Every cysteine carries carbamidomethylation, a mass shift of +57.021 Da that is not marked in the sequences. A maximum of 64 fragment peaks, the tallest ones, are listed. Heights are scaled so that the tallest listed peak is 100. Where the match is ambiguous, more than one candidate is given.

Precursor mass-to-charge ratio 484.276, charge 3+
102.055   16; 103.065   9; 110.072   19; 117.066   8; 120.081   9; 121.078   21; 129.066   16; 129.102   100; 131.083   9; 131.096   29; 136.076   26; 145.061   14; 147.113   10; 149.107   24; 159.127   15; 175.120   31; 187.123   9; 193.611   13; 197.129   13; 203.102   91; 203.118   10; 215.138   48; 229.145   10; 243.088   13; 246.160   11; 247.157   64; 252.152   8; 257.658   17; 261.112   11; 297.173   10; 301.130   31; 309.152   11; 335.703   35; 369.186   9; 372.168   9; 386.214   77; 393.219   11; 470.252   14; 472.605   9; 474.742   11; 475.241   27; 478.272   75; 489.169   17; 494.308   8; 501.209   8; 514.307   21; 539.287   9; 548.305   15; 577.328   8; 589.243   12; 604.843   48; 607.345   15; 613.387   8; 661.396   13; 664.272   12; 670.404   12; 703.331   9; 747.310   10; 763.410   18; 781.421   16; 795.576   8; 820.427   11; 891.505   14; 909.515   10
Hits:
1. EIIRPGN[+0.9840]GVKPNR (near certain, 99%)
Mods: deamidation on N7
Theoretical neutral mass: 1449.8052 Da
Backbone bonds with an ion: 10 of 12
Source protein: peptidylprolyl isomerase (LOC112274967, A0A2K1L9Z1)
Taxon: Physcomitrium patens
Residues whose order the peaks leave open: P5-G6, P11-N12
Marked peaks: a(1) (102.055); y(1) (175.120); y(3)++ (193.611); a(2) (215.138); y(4)++ (257.658); y(6)++ (335.703); y(3)-NH3 (369.186); y(3) (386.214); y(7)++ (393.219); y(9)++ (470.252); p-H2O+++ (478.272); b(4)-H2O (494.308); y(4) (514.307); y(10)++ (548.305); y(11)++ (604.843); y(5) (613.387); y(12)++ (661.396); y(6) (670.404); b(7)-H2O (763.410); b(7) (781.421); b(8)-H2O (820.427)

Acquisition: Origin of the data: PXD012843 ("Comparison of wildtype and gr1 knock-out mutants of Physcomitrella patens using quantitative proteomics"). Source species: Physcomitrium patens. Sample conditions: material: protonema; treatment: high light; time: 1 h; mixed genotypes: wild type background (plastid roGFP2 sensor line) and gr1 knockout. Enzyme used for proteolysis: trypsin. Fragmentation: HCD; instrument: Q Exactive.